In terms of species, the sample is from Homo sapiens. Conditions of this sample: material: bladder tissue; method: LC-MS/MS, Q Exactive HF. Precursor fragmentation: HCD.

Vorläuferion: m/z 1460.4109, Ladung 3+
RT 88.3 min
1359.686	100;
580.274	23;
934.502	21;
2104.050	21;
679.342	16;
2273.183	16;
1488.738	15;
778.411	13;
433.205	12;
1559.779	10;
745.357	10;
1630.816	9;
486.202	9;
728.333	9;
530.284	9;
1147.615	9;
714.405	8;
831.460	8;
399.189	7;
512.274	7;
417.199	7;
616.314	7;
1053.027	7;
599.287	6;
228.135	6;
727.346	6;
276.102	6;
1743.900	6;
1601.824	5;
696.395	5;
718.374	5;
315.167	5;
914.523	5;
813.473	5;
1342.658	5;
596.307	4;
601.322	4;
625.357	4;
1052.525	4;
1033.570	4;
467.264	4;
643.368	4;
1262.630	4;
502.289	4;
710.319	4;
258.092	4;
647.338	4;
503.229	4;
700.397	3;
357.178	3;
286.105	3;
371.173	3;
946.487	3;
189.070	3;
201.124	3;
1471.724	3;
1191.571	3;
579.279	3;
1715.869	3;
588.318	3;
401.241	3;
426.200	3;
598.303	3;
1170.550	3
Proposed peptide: PDIEYQIKDM[Oxidation]ILQFISRESSLILAVTPANMDLANSDALK
Probability correct: 0.90
Error: -7.6 ppm | Matched intensity: 15% | Protein: Dynamin-2 (DNM2, P50570) | Protein positions: 150-188 | Measured neutral mass: 4378.211 Da
Fragment annotation: {"y6-18^2+": 315.167, "y6": 647.338, "y7": 718.374, "b6-18": 728.333, "y8": 831.460, "y9": 946.487, "y11": 1191.571, "y15": 1559.779, "y16": 1630.816, "y17": 1743.900, "y22": 2273.183}